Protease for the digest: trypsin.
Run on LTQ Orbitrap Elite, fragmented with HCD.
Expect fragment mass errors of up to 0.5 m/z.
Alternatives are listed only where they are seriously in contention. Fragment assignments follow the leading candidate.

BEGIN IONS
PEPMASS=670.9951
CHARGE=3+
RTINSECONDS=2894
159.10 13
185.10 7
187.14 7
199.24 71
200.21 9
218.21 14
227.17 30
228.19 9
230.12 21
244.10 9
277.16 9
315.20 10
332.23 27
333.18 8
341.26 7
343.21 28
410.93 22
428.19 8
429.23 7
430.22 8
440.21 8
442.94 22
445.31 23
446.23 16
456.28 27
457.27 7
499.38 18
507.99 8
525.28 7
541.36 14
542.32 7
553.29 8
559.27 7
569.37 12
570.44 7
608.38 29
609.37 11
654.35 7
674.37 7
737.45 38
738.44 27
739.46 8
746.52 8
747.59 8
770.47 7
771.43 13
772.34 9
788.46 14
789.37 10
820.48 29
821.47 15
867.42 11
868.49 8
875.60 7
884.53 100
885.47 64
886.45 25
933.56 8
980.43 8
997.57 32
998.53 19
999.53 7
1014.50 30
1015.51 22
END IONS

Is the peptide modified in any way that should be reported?
Yes - oxidation on M11.

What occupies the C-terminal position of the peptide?
Lysine (K).

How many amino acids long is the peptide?
Length: 17 residues.

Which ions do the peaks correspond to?
884.53 -> y7; 199.24 -> a2; 737.45 -> y6; 997.57 -> y8; 227.17 -> b2; 1014.50 -> b9; 608.38 -> y5; 456.28 -> b4; 332.23 -> y3; 445.31 -> y4; 442.94 -> y7²⁺; 1015.51 -> b9+i; 998.53 -> y8+i; 499.38 -> y8²⁺; 218.21 -> y2; 541.36 -> a5; 771.43 -> b7; 569.37 -> b5; 867.42 -> y7-NH3 or b8-H2O; 609.37 -> y5+i; 315.20 -> y3-NH3; 507.99 -> b9²⁺; 457.27 -> b4+i; 341.26 -> b3

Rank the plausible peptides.
IINDLSDNEIM(+15.99)EYLNAK
Conf.: 99%

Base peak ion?
The ion observed at m/z 884.53 is y7. It represents the last 7 residues (MEYLNAK), charge 1+.

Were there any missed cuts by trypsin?
Zero.